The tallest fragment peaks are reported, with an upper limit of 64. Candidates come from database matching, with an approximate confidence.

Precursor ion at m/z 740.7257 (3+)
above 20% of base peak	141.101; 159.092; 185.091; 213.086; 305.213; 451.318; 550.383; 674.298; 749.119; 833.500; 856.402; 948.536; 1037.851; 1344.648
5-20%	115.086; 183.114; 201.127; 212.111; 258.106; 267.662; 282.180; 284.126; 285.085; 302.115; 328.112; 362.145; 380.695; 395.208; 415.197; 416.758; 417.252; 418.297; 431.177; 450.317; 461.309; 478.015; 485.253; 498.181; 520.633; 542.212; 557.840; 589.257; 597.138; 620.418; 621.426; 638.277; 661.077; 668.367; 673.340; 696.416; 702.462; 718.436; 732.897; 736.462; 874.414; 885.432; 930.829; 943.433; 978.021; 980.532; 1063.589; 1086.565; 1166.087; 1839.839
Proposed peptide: ISVGSDSDLVIWDPDAVK[+304.2071] [99%]
PTMs: a TMTpro tag on K18
Intensity explained: 42%
Bond coverage: 9 of 17
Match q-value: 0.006
Protein match: Dihydropyrimidinase-related protein 3 (DPYSL3, Q14195)
Residues: 401-418
Species: Homo sapiens
Neutral mass: 2219.155 Da
Matched peaks: 451.318 is y1 +K[+304.2071]; 550.383 is y2 +V; 621.426 is y3 +A; 736.462 is y4 +D; 833.500 is y5 +P; 417.252 is y5^2+; 948.536 is y6 +D; 201.127 is b2 +IS; 874.414 is b9; 1086.565 is b11 +VI; 718.436 is y4-18; 183.114 is b2-18; 282.180 is b3-18; 856.402 is b9-18; 284.126 is int. PDA; 328.112 is int. DPD; 415.197 is int. IWD; 431.177 is int. DSDL; 159.092 is W immonium; 305.213 is whole tag

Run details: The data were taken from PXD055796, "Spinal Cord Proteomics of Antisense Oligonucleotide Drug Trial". Material from Homo sapiens was analysed. Recorded for this sample: run type: fraction series; material: spinal cord tissue; extract: high-pH reversed-phase peptide fraction; fraction: 58. Digestion enzyme: trypsin. The instrument in this experiment was Orbitrap Astral; ions were fragmented by HCD.